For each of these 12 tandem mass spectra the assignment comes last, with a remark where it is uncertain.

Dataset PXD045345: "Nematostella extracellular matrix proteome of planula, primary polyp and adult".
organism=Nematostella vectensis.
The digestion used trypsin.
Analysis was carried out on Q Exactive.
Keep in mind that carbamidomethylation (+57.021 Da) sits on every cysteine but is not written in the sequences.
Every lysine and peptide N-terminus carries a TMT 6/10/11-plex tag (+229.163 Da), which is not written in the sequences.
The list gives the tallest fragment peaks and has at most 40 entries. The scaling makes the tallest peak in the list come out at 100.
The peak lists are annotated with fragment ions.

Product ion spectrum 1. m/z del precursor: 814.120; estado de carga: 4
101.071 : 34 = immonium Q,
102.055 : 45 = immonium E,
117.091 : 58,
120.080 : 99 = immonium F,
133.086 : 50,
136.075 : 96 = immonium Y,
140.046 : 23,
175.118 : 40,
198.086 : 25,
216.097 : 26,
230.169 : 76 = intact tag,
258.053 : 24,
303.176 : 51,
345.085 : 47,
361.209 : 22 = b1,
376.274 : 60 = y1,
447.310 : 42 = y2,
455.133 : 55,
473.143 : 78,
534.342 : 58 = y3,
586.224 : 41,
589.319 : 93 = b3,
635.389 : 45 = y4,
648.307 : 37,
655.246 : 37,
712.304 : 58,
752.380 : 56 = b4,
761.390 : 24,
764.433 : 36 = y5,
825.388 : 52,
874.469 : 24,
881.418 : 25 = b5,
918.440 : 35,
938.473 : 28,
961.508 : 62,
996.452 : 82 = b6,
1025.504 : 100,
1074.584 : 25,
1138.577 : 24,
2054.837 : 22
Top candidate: MVEYEDAQSYAEDNGLLFM[Oxidation]ETSAK + a calcium ion in place of two protons (+37.947 Da) (site open)
Match confidence: 40%
Runners-up: none of these (60%)

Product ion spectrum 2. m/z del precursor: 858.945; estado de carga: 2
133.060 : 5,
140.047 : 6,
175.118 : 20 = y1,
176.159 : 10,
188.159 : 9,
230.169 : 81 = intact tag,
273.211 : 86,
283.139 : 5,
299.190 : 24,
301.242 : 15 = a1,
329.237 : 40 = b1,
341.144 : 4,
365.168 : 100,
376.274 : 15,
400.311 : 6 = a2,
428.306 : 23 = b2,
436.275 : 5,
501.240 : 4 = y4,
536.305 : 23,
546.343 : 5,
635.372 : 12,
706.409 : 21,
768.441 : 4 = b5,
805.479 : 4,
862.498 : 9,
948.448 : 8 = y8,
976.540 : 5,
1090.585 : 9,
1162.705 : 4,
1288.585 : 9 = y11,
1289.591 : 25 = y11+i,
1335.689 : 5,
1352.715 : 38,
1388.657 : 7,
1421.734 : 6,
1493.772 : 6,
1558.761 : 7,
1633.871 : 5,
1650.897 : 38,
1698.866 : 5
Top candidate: VVPQDYVANPNDR via the M+1 peak
Match confidence: 70%
Runners-up: none of these (30%)

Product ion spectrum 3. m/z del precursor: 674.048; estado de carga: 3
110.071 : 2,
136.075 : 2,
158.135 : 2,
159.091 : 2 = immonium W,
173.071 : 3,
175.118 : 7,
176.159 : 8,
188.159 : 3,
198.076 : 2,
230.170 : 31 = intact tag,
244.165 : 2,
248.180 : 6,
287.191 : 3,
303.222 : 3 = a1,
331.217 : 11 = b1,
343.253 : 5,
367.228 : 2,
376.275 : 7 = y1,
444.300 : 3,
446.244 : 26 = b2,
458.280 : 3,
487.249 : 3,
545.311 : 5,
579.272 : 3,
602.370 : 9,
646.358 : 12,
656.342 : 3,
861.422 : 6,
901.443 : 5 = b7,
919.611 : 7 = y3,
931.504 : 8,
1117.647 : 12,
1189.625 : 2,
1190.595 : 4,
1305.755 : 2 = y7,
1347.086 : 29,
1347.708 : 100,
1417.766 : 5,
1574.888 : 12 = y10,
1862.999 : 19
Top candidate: TDPTAADAEWKK
Match confidence: 99%
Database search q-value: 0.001
Organism: Nematostella vectensis
Specificity: one end was not made by the enzyme

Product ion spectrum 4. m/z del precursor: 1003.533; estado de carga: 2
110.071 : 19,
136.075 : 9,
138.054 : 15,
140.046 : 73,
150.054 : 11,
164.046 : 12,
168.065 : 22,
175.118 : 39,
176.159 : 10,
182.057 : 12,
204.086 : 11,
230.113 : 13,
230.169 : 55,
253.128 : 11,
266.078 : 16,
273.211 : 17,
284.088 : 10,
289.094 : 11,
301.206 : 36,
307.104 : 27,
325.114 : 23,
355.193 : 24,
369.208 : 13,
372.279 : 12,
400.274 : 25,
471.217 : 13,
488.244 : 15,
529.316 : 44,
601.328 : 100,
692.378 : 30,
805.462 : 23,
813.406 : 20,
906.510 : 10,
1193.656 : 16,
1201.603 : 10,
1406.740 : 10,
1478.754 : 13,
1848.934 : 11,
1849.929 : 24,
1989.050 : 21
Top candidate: no confident match

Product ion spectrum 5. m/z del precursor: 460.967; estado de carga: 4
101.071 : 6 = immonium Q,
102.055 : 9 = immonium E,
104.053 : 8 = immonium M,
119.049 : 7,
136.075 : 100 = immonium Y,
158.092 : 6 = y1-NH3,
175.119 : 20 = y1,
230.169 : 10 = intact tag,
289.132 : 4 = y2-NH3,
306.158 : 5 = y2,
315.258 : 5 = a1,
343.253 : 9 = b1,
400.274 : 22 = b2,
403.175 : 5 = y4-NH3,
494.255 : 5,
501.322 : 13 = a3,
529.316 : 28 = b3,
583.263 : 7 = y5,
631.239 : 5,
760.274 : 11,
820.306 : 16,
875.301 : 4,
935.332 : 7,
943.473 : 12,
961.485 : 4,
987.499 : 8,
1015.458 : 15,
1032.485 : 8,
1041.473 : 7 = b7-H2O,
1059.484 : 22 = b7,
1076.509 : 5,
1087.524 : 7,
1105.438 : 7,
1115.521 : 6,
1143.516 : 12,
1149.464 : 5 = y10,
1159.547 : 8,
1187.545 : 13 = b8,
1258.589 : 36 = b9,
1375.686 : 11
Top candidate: LGEYTIDQAYGGMR plus a potassium ion in place of a proton (+37.956 Da), site not determined
Match confidence: 90%
Organism: Nematostella vectensis

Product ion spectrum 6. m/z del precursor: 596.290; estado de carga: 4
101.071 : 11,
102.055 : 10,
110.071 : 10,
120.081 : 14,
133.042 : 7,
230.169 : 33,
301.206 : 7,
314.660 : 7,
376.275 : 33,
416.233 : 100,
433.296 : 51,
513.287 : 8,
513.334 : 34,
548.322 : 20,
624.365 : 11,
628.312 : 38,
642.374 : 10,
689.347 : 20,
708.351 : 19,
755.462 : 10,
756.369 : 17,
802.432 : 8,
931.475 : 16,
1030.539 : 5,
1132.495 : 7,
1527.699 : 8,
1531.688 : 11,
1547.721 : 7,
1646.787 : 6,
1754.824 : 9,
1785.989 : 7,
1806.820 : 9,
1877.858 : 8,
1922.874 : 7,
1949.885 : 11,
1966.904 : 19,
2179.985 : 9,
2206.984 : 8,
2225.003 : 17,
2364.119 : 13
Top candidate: unassigned

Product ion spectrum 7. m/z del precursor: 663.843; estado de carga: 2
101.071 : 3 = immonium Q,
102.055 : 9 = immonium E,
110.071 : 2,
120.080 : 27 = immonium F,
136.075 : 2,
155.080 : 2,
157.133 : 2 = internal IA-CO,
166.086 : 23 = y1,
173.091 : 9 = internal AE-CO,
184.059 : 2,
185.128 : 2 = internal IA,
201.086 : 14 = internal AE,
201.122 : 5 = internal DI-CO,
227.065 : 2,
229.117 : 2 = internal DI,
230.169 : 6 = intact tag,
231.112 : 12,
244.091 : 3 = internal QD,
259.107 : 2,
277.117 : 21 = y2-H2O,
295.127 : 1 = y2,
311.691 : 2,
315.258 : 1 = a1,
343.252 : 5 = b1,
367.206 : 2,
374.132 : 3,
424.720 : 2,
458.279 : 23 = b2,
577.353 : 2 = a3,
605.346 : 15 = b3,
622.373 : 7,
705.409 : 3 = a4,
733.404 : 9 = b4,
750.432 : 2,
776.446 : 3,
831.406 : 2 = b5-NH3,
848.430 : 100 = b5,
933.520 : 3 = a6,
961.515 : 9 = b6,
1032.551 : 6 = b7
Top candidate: LDFQDIAEF
Match confidence: 99%
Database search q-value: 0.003
Organism: Nematostella vectensis
Specificity: one end was not made by the enzyme

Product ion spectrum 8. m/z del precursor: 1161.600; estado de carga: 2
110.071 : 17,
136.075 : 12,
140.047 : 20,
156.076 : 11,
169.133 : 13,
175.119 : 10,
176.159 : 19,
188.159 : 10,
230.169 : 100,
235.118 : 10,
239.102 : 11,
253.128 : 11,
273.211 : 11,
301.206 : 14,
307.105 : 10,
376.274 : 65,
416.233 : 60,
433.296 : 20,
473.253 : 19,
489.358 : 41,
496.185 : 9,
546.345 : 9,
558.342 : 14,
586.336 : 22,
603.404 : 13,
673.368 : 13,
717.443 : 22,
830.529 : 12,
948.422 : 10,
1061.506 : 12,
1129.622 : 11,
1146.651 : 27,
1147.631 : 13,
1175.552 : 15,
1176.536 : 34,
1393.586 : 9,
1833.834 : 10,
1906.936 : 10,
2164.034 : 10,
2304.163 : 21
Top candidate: no reliable match

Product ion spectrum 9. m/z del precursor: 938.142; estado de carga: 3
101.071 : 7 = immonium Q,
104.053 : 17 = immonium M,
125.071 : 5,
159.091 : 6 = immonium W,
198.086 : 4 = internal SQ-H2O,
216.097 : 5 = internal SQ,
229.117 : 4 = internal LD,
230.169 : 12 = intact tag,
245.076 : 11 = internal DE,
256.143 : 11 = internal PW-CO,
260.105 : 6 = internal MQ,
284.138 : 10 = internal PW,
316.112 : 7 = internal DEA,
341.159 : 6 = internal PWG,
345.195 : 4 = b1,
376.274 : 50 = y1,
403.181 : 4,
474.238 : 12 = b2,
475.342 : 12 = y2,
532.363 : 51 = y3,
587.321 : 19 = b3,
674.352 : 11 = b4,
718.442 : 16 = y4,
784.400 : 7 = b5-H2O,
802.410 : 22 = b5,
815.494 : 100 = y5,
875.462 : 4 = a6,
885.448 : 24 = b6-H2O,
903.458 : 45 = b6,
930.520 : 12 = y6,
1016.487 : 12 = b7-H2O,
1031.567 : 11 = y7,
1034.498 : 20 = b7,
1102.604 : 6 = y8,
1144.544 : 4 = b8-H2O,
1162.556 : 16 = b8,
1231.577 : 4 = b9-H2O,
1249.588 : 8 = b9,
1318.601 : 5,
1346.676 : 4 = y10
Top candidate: DEISQTMQSTLDEATDPWGVK via the M+3 peak
Match confidence: 99%
Organism: Nematostella vectensis

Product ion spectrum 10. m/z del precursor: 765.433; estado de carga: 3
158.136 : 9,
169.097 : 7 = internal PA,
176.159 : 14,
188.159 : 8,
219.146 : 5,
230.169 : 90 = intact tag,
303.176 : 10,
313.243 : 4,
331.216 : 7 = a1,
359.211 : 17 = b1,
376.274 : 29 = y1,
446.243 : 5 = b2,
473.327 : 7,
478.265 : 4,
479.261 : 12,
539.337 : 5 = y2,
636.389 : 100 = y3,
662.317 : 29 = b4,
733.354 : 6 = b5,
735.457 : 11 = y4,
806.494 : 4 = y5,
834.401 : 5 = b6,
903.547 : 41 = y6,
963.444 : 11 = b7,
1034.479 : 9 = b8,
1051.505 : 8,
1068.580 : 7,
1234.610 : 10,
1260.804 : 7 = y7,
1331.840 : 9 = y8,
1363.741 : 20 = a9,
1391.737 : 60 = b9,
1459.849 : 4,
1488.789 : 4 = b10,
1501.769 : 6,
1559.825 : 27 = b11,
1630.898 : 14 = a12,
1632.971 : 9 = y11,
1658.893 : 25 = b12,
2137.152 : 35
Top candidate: ESTDATEAKPAVPYK
Match confidence: 99%
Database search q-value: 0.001
Organism: Nematostella vectensis
Specificity: one end was not made by the enzyme

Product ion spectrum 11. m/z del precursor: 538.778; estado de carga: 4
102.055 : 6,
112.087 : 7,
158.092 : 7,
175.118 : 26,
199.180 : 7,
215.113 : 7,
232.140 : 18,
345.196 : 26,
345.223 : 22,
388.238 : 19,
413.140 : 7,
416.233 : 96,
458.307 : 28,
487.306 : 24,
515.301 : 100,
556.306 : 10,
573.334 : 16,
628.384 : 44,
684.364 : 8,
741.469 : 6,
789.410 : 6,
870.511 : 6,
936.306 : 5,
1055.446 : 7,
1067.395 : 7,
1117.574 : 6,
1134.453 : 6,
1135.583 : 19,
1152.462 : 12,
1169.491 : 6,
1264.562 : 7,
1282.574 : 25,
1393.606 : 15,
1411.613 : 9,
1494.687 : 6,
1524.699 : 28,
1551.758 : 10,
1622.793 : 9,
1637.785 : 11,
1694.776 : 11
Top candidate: not identified

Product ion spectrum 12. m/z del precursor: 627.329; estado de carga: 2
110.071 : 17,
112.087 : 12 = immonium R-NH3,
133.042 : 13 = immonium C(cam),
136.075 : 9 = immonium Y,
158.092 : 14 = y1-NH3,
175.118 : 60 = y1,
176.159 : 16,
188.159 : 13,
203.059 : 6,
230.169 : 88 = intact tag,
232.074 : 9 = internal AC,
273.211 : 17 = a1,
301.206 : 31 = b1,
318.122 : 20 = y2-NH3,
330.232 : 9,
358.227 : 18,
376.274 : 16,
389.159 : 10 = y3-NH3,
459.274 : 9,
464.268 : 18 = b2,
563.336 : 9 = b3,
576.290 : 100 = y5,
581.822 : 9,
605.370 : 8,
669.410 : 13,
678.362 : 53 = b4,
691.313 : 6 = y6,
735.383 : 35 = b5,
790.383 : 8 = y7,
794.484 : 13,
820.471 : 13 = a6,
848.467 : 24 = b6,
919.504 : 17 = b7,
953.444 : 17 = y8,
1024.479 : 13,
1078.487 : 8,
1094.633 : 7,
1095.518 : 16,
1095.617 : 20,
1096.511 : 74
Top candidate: AYVN[Deamidated]GLACR
Match confidence: 99%
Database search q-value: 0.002
Organism: Nematostella vectensis